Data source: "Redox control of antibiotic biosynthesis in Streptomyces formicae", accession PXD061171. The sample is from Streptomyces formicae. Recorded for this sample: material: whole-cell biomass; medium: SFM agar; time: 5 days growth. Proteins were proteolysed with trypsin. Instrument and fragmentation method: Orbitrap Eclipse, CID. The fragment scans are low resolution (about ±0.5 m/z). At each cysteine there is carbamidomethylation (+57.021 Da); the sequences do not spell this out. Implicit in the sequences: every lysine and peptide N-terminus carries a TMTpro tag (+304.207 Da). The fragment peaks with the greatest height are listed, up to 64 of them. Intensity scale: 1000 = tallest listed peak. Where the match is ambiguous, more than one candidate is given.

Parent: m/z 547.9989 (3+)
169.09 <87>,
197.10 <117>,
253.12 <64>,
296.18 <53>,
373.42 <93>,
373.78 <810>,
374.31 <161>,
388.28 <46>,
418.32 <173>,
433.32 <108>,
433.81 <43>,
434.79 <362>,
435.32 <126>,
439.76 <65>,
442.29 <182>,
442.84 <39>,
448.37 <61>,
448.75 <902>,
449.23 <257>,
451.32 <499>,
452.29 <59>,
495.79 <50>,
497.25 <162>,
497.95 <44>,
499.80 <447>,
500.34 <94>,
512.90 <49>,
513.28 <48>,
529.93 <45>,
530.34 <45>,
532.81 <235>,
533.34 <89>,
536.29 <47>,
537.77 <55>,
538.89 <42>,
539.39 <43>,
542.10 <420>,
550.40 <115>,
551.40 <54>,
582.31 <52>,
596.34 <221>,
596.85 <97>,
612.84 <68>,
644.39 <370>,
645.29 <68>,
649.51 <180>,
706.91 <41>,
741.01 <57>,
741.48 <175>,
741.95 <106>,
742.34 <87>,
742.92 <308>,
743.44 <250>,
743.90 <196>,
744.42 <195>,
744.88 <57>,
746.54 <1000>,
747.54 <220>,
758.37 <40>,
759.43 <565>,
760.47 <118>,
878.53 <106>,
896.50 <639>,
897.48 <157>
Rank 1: LPEDHPVVK 99%
Mods: only the fixed ones; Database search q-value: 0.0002; Stretches of unproven order: P2-E3
Peaks accounted for: 746.54 is y4 | 448.75 is b5 2+ | 373.78 is y4 2+ | 896.50 is b5 | 759.43 is b4 | 451.32 is y1 | 499.80 is y6 2+ | 542.10 is p-H2O 3+ | 644.39 is b3 | 596.34 is b8 2+ | 747.54 is y4 isotope | 442.29 is y5 2+ | 649.51 is y3 | 418.32 is b1 | 497.25 is b6 2+ | 897.48 is b5 isotope | 760.47 is b4 isotope | 550.40 is y2 | 433.32 is y1-H2O | 878.53 is b5-H2O | 533.34 is y2-NH3 | 612.84 is y8 2+ | 645.29 is b3 isotope | 439.76 is b5-H2O 2+ | 452.29 is y1 isotope | 537.77 is b7-H2O 2+ | 551.40 is y2 isotope